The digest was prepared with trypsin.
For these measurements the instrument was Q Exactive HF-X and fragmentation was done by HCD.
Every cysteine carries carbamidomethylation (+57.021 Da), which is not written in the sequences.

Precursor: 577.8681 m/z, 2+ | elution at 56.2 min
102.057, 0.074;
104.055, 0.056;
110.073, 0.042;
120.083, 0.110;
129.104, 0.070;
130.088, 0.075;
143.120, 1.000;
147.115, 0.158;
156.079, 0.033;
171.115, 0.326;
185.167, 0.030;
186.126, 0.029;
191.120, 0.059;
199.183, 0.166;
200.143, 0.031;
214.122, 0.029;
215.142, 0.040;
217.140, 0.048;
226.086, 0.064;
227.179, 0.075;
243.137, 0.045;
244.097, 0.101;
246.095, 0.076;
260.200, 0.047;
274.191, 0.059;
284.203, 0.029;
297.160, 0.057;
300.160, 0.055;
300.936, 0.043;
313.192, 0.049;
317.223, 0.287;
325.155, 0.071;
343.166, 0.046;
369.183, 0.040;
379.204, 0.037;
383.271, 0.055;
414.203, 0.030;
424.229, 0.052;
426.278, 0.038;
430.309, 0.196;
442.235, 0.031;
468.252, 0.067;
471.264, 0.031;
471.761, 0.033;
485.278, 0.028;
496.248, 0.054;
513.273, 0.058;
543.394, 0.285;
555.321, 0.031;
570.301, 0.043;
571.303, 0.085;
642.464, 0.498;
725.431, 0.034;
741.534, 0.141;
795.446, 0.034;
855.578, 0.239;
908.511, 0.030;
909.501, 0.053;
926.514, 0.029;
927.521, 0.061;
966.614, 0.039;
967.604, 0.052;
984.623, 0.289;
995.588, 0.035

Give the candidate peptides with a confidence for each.
GIENVVLIGIK
Conf.: 99%

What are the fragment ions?
143.120 a2 | 642.464 y6 | 171.115 b2 | 984.623 y9 | 317.223 y3 | 543.394 y5 | 855.578 y8 | 430.309 y4 | 199.183 int. LI-CO | 147.115 y1 | 741.534 y7 | 244.097 int. EN | 130.088 y1-NH3 | 227.179 int. LI | 102.057 immonium E | 325.155 int. ENV-H2O | 129.104 y1-H2O | 226.086 int. EN-H2O | 513.273 b5 | 300.160 b3 | 383.271 int. VLIG | 496.248 b5-NH3 | 967.604 y9-NH3 | 313.192 int. NVV | 260.200 y2 | 343.166 int. ENV | 243.137 int. IE | 215.142 int. IE-CO | 966.614 y9-H2O | 426.278 int. NVVL | 725.431 b7 | 442.235 int. ENVV | 414.203 b4 | 214.122 int. NV | 284.203 int. LIG | 186.126 int. NV-CO | 485.278 a5

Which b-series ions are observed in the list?
b2, b3, b4, b5 and b7.